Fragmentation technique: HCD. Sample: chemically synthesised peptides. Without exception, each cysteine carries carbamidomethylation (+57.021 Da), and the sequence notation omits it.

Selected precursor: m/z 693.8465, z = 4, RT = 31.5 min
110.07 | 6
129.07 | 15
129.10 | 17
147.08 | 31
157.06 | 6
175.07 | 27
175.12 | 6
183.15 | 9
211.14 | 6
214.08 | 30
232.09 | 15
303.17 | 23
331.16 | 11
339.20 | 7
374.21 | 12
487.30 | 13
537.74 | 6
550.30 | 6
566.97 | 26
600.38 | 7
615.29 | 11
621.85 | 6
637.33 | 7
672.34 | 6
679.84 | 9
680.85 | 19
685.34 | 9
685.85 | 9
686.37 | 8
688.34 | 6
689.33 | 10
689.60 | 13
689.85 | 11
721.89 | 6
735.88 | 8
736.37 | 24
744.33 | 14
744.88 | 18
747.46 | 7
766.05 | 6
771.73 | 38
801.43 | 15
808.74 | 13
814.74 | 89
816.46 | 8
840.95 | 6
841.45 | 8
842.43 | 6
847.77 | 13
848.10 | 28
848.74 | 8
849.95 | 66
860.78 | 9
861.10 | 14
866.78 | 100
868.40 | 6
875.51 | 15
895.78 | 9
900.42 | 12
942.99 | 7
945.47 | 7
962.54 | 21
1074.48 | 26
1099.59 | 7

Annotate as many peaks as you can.
| m/z | ion |
|---|---|
| 110.07 | Imm-H |
| 129.07 | int GA |
| 147.08 | a2+ |
| 157.06 | b2-H2O+ |
| 175.07 | b2+ |
| 175.12 | y1+ |
| 183.15 | int PL-CO |
| 211.14 | int PL |
| 214.08 | b3-H2O+ |
| 232.09 | b3+ |
| 303.17 | a4+ |
| 331.16 | b4+ |
| 339.20 | int PLQ |
| 374.21 | y3+ |
| 487.30 | y4+ |
| 537.74 | b11++ |
| 550.30 | y10++ |
| 566.97 | y16+++ |
| 600.38 | y5+ |
| 637.33 | y12++ |
| 672.34 | y13-NH3++ |
| 680.85 | y13++ |
| 689.33 | prec-H2O++++ |
| 689.60 | prec-NH3++++ |
| 689.85 | prec-NH3++++ isotope |
| 735.88 | y14-H2O++ |
| 736.37 | y14-NH3++ |
| 744.88 | y14++ |
| 771.73 | y22+++ |
| 801.43 | y15++ |
| 814.74 | y23+++ |
| 840.95 | y16-H2O++ |
| 841.45 | y16-H2O++ isotope |
| 847.77 | y24+++ |
| 848.10 | y24+++ isotope |
| 849.95 | y16++ |
| 866.78 | y25+++ |
| 875.51 | y8+ |
| 895.78 | y26+++ |
| 942.99 | y18++ |
| 962.54 | y9+ |
| 1074.48 | b11+ |
| 1099.59 | y10+ |

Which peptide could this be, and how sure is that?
{"SSGVEGRSQGEPLQSSSHSGAFLLAQR": "very strong"}

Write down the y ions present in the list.
y1, y3, y4, y5, y8, y9, y10, y12, y13, y14, y15, y16, y18, y22, y23, y24, y25 and y26.

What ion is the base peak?
At m/z 866.78: y25+++, corresponding to the last 25 residues (GVEGRSQGEPLQSSSHSGAFLLAQR), charge 3+.

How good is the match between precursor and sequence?
Theoretical m/z 693.8469; mass error -0.6 ppm.

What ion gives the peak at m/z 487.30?
The peak at m/z 487.30 belongs to y4+, i.e. the last 4 residues (LAQR), charge 1+.